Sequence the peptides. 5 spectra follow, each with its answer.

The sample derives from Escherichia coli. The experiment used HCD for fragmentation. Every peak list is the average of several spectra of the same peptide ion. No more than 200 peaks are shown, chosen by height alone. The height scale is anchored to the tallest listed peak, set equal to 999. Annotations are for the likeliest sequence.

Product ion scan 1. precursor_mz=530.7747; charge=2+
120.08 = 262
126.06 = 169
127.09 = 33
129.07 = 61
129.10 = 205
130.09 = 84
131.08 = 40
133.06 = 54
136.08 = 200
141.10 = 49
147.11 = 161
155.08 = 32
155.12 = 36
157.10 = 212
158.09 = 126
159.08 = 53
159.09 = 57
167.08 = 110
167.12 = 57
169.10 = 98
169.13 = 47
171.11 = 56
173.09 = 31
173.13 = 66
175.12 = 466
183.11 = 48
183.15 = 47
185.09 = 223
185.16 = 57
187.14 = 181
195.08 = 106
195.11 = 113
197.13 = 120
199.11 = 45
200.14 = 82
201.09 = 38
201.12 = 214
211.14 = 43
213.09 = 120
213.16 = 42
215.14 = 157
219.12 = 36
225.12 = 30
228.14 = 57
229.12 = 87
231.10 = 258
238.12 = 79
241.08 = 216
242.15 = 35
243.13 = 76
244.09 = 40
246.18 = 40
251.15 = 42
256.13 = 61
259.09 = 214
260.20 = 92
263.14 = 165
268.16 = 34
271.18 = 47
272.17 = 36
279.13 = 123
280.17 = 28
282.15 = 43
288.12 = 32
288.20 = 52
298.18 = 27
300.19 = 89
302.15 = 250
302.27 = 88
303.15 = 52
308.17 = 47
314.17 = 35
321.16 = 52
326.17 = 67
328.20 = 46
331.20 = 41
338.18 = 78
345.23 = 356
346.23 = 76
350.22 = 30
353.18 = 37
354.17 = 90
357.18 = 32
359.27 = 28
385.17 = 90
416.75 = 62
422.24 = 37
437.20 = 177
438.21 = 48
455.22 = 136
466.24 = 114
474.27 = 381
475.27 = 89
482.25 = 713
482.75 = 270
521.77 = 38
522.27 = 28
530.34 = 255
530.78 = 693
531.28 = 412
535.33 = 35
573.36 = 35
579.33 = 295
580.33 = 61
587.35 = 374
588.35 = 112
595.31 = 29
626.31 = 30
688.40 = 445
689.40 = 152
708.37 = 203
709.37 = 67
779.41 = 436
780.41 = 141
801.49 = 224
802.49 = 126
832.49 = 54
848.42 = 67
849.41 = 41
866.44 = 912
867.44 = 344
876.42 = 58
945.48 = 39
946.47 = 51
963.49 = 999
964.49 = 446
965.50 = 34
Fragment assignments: 175.12 y1 +R, 338.18 y2 +Y, 466.24 y3 +Q, 579.33 y4 +L, 708.37 y5 +E, 779.41 y6 +A, 866.44 y7 +S, 963.49 y8 +P, 482.25 y8^2, 195.11 b2 +PP, 282.15 b3 +S, 353.18 b4 +A, 595.31 b6 +EL, 158.09 y1-NH3, 321.16 y2-NH3, 848.42 y7-H2O, 849.41 y7-NH3, 945.48 y8-H2O, 167.12 a2, 521.77 precursor-H2O^2, 530.78 precursor^2, 238.12 PSA-H2O internal, 256.13 PSA internal, 288.12 SAE internal, 314.17 AEL internal, 385.17 PSAE internal, 626.31 PSAELQ internal, 136.08 imm. Y, 482.75 y8^2 13C, 522.27 precursor-H2O^2 13C, 531.28 precursor^2 13C, 580.33 y4 13C, 709.37 y5 13C, 780.41 y6 13C, 867.44 y7 13C, 964.49 y8 13C, 965.50 y8 13C2
Candidate sequences:
1. PPSAELQYR (high, 99%)
Molecular formula: C47H73N13O15

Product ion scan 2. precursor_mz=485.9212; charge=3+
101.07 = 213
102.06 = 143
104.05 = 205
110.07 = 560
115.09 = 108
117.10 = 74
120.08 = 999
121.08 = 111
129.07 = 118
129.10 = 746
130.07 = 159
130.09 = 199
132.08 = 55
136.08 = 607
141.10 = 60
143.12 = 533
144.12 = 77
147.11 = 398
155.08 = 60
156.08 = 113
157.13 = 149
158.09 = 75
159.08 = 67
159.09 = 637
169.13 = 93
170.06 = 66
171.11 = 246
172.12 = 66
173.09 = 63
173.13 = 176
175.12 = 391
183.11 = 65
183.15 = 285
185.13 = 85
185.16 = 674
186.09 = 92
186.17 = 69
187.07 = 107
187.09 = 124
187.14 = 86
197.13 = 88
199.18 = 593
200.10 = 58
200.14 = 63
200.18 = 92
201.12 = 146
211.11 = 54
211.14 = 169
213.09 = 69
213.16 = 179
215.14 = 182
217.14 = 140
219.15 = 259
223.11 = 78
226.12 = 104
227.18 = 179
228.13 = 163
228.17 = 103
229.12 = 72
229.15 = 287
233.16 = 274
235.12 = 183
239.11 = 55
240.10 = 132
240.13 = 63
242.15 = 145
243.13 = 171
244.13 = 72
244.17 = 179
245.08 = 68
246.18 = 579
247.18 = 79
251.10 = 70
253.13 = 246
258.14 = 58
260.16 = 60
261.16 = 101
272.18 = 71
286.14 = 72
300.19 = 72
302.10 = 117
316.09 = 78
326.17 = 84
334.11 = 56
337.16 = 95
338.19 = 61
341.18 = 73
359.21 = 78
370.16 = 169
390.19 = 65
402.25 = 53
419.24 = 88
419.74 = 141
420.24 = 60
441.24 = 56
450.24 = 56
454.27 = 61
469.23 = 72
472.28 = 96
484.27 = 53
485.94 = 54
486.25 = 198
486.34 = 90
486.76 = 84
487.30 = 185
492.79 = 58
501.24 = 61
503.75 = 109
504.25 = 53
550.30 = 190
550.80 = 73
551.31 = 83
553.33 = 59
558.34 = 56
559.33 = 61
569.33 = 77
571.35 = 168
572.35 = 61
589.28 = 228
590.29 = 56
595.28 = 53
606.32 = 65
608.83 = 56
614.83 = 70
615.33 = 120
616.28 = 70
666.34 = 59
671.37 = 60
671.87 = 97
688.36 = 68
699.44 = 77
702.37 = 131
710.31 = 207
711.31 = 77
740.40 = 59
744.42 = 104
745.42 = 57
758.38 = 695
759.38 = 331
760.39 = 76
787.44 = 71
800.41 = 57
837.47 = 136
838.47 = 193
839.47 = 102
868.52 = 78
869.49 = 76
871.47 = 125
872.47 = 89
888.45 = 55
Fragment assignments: 156.08 y1 +H, 253.13 y2 +P, 390.19 y3 +H, 589.28 y5 +AQ, 702.37 y6 +L, 888.45 y7 +W, 235.12 y2-H2O, 239.11 b2-H2O, 240.10 b2-NH3, 550.30 b5-H2O, 101.07 a1, 110.07 imm. H, 159.09 imm. W, 551.31 b5-H2O 13C, 590.29 y5 13C
Candidate sequences:
1. QQTPLWLAQHPH (fairly high, 90%)
Molecular formula: C67H98N20O17
Organism: Escherichia coli

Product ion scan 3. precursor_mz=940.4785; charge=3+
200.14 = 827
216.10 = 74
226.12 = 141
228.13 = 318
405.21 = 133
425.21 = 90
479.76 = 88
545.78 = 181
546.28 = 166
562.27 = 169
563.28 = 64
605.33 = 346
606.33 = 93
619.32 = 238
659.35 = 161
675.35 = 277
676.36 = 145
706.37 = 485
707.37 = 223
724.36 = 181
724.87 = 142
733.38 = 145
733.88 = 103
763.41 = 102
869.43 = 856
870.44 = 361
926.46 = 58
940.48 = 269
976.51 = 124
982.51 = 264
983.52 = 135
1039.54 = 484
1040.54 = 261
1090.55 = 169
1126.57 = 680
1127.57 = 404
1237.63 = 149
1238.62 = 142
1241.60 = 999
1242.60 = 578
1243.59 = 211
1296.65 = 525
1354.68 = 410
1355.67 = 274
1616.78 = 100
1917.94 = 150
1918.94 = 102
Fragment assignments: 405.21 y3 +TER, 605.33 y5 +SL, 706.37 y6 +T, 869.43 y7 +Y, 982.51 y8 +L, 1039.54 y9 +G, 1126.57 y10 +S, 1241.60 y11 +D, 1354.68 y12 +L, 1616.78 y14 +N[Deamidated]F, 1917.94 y17 +SLT, 1296.65 y23^2, 228.13 b2 +QV, 733.38 b13^2, 724.36 b13-H2O^2, 200.14 a2, 940.48 precursor^3, 226.12 PQ internal, 425.21 PQAQ internal, 562.27 PQAQH internal, 675.35 PQAQHI internal, 563.28 PQAQH internal 13C, 606.33 y5 13C, 676.36 PQAQHI internal 13C, 707.37 y6 13C, 724.87 b13-H2O^2 13C, 733.88 b13^2 13C, 870.44 y7 13C, 983.52 y8 13C, 1040.54 y9 13C, 1127.57 y10 13C, 1242.60 y11 13C, 1243.59 y11 13C2, 1355.67 y12 13C, 1918.94 y17 13C
Candidate sequences:
1. QVPQAQHISLTN[Deamidated]FLDSGLYTSLTER (high, 99%)
Molecular formula: C124H195N33O42
Organism: Escherichia coli

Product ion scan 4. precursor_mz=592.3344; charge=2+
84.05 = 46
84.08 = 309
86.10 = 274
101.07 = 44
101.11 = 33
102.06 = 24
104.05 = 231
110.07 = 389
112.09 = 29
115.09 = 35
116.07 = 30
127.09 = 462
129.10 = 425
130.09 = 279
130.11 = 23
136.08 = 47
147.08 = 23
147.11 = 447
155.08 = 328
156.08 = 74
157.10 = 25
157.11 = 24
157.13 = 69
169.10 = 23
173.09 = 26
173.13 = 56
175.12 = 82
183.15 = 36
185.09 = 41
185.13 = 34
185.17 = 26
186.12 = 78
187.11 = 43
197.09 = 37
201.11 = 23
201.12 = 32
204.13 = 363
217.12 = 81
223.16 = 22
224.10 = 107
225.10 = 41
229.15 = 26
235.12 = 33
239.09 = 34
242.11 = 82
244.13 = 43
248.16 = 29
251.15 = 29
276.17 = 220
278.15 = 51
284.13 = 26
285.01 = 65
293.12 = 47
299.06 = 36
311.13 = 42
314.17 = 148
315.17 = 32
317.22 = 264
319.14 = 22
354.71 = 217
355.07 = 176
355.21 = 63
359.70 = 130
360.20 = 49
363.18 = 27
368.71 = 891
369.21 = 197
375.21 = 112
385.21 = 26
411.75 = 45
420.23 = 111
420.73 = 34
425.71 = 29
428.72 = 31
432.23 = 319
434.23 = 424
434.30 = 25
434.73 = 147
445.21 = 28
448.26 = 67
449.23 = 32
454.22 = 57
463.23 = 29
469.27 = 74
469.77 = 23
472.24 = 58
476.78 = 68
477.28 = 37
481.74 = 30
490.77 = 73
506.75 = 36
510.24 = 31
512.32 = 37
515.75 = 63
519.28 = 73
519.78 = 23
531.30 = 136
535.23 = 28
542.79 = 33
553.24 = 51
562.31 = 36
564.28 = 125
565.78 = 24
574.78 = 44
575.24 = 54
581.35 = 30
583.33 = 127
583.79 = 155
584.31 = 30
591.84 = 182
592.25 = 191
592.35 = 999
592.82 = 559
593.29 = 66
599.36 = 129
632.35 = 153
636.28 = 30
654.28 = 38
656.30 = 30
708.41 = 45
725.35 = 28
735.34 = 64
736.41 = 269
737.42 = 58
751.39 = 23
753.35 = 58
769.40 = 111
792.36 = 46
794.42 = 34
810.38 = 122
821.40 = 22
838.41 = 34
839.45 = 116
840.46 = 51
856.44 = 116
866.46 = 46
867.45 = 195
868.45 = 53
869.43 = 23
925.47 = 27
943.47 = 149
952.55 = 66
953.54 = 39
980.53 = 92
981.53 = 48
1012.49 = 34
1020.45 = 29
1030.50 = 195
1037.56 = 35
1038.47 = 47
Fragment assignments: 147.11 y1 +K, 204.13 y2 +G, 317.22 y3 +I, 448.26 y4 +M, 512.32 b4, 599.36 b5 +S, 736.41 b6 +H, 368.71 b6^2, 867.45 b7 +M, 434.23 b7^2, 980.53 b8 +I, 490.77 b8^2, 1037.56 b9 +G, 519.28 b9^2, 129.10 y1-H2O, 130.09 y1-NH3, 186.12 y2-H2O, 187.11 y2-NH3, 581.35 b5-H2O, 359.70 b6-H2O^2, 360.20 b6-NH3^2, 425.71 b7-NH3^2, 708.41 a6, 839.45 a7, 952.55 a8, 583.33 precursor-H2O^2, 173.13 LS-CO internal, 201.12 LS internal, 225.10 SH internal, 84.05 imm. E-H2O, 84.08 imm. K-NH3, 86.10 imm. L/I, 101.11 imm. K, 102.06 imm. E, 104.05 imm. M, 110.07 imm. H, 112.09 imm. R-NH3, 130.11 y1-H2O 13C, 369.21 b6^2 13C, 434.73 b7^2 13C, 519.78 b9^2 13C, 737.42 b6 13C, 840.46 a7 13C, 868.45 b7 13C, 953.54 a8 13C, 981.53 b8 13C
Candidate sequences:
1. RELLSHMIGK (high, 99%)
Molecular formula: C51H90N16O14S
Organism: Escherichia coli

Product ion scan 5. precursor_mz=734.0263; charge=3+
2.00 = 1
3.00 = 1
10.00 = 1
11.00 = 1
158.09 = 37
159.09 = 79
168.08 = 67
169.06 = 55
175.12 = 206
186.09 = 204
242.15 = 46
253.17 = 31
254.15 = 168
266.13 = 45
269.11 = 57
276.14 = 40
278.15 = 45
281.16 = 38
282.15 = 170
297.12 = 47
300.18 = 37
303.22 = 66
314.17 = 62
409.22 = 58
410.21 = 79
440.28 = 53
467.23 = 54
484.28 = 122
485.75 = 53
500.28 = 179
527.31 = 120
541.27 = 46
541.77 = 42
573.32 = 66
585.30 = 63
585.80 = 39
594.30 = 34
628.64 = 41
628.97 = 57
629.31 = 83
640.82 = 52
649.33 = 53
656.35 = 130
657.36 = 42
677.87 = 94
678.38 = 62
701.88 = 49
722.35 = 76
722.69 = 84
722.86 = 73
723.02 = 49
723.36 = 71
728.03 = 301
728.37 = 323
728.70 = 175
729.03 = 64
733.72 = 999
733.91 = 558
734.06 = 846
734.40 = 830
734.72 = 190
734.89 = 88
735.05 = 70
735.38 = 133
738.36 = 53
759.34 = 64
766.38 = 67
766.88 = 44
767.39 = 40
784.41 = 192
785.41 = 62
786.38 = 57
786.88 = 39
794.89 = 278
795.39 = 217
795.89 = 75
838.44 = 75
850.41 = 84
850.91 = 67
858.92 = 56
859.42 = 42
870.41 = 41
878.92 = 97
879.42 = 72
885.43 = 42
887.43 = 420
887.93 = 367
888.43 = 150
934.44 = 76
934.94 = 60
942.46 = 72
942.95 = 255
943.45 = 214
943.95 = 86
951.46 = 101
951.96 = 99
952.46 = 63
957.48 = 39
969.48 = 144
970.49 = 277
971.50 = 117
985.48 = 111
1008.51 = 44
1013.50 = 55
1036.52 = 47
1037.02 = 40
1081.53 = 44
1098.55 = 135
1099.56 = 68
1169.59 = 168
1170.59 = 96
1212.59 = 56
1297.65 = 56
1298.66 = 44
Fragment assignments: 175.12 y1 +R, 303.22 y2 +K, 440.28 y3 +H, 527.31 y4 +S, 656.35 y5 +E, 784.41 y6 +Q, 970.49 y7 +W, 485.75 y7^2, 1098.55 y8 +Q, 1169.59 y9 +A, 585.30 y9^2, 1297.65 y10 +Q, 649.33 y10^2, 766.38 y12^2 +SF, 794.89 y13^2 +G, 858.92 y14^2 +Q, 887.43 y15^2 +G, 951.46 y16^2 +Q, 1036.52 y18^2 +GI, 186.09 b2 +QG, 1081.53 y8-NH3, 541.27 y8-NH3^2, 640.82 y10-NH3^2, 786.38 y13-NH3^2, 850.41 y14-NH3^2, 878.92 y15-NH3^2, 942.46 y16-H2O^2, 942.95 y16-NH3^2, 168.08 b2-H2O, 169.06 b2-NH3, 281.16 b3-H2O, 282.15 b3-NH3, 409.22 b4-H2O, 410.21 b4-NH3, 467.23 b5-NH3, 594.30 b6-H2O, 738.36 b8-H2O, 885.43 b9-H2O, 1212.59 b12-H2O, 158.09 a2, 728.03 precursor-H2O^3, 242.15 IQ internal, 276.14 FQ internal, 159.09 imm. W, 541.77 y8-NH3^2 13C, 585.80 y9^2 13C, 657.36 y5 13C, 728.37 precursor-H2O^3 13C, 728.70 precursor-H2O^3 13C2, 729.03 precursor-H2O^3 13C3, 766.88 y12^2 13C, 767.39 y12^2 13C2, 785.41 y6 13C, 786.88 y13-NH3^2 13C, 795.39 y13^2 13C, 795.89 y13^2 13C2, 850.91 y14-NH3^2 13C, 859.42 y14^2 13C, 879.42 y15-NH3^2 13C, 887.93 y15^2 13C, 888.43 y15^2 13C2, 943.45 y16-NH3^2 13C, 943.95 y16-NH3^2 13C2, 951.96 y16^2 13C, 952.46 y16^2 13C2, 971.50 y7 13C, 1037.02 y18^2 13C, 1099.56 y8 13C, 1170.59 y9 13C, 1298.66 y10 13C
Candidate sequences:
1. QGIQGQGSFQAQWQESHKR (high, 99%)
Molecular formula: C94H142N32O30
Organism: Escherichia coli